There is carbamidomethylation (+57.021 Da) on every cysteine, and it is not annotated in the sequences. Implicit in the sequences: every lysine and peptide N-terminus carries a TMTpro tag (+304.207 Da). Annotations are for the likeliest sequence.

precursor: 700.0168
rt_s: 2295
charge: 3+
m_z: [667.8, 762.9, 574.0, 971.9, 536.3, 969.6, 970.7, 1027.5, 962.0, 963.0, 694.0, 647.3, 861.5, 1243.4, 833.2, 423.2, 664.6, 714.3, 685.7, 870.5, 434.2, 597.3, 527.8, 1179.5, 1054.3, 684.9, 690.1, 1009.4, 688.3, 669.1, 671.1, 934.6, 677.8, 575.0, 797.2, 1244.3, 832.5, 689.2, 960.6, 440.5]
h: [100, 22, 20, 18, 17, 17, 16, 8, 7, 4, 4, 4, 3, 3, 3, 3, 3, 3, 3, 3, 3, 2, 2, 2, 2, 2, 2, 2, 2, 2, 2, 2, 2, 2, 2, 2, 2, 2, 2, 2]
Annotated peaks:
* 574.0 = y6
* 423.2 = y8++ +RD
* 536.3 = y10++ +PE
* 833.2 = y15++
* 434.2 = b1 +E
* 597.3 = b2 +Y
* 1027.5 = b6
* 762.9 = b10++
* 1009.4 = b6-H2O
* 861.5 = b13-H2O++
* 694.0 = prec-H2O+++
* 575.0 = y6 13C
Ranking: {"EYTVTEPERDGASPSR": "99%"}
Modifications: only the fixed ones | Molecular formula: C82[13C]7H141N23[15N]2O33 | Calculated monoisotopic mass: 2097.0299 Da | Intensity explained: 30% | Bonds covered: 5 of 15 | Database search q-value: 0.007 | Source protein: Nidogen-1 (NID1, P14543) | Residues: 588-603 | Taxon: Homo sapiens | Observed mass: 2097.029 Da

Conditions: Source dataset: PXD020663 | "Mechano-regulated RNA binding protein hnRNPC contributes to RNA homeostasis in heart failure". Source species: Homo sapiens. Peptides were generated by digestion with trypsin. Which instrument and fragmentation? Orbitrap Fusion Lumos and CID. Fragment tolerance: 0.5 m/z.